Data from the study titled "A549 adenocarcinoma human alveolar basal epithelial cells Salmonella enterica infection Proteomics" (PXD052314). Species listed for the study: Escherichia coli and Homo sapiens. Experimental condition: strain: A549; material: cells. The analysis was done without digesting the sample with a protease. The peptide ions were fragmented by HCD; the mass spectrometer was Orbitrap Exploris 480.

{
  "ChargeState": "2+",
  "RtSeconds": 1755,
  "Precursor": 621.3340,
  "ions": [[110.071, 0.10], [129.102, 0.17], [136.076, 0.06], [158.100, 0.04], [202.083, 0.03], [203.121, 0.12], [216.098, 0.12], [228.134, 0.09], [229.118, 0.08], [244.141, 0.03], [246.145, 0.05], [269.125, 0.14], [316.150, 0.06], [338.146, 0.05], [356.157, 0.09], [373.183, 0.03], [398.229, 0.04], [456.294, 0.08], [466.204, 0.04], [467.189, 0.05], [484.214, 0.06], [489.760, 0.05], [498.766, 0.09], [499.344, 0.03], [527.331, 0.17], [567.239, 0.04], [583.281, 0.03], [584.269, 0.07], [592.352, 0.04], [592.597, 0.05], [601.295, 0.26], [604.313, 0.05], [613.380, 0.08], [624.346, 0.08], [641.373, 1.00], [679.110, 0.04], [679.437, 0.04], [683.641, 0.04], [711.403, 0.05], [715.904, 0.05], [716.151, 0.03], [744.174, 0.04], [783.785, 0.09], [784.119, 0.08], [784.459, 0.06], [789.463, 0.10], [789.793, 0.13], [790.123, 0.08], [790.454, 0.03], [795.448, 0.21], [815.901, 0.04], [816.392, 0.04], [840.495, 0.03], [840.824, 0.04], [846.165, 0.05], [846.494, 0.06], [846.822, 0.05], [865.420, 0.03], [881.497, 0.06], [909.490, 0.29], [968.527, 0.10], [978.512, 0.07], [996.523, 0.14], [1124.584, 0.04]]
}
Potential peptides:
1) SRVLANPGNSQV, confident
Monoisotopic mass: 1240.6524 Da
Error: +0.8 ppm
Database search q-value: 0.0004
Protein's organism: Homo sapiens
Neutral mass: 1240.653 Da
Order taken from the database: S1-R2, V3-L4, P7-G8
Matched peaks: 202.083 internal NS, 216.098 internal SQ, 228.134 y2-H2O, 229.118 y2-NH3, 244.141 b2, 246.145 y2, 269.125 internal NPG, 316.150 y3-NH3, 356.157 internal PGNS, 398.229 b8^2, 456.294 b4, 484.214 internal PGNSQ, 489.760 b10-H2O^2, 498.766 b10^2, 527.331 b5, 583.281 y6-H2O, 584.269 y6-NH3, 601.295 y6, 613.380 a6, 624.346 b6-NH3, 641.373 b6, 795.448 b8, 881.497 a9, 909.490 b9, 968.527 a10, 978.512 b10-H2O, 996.523 b10, 1124.584 b11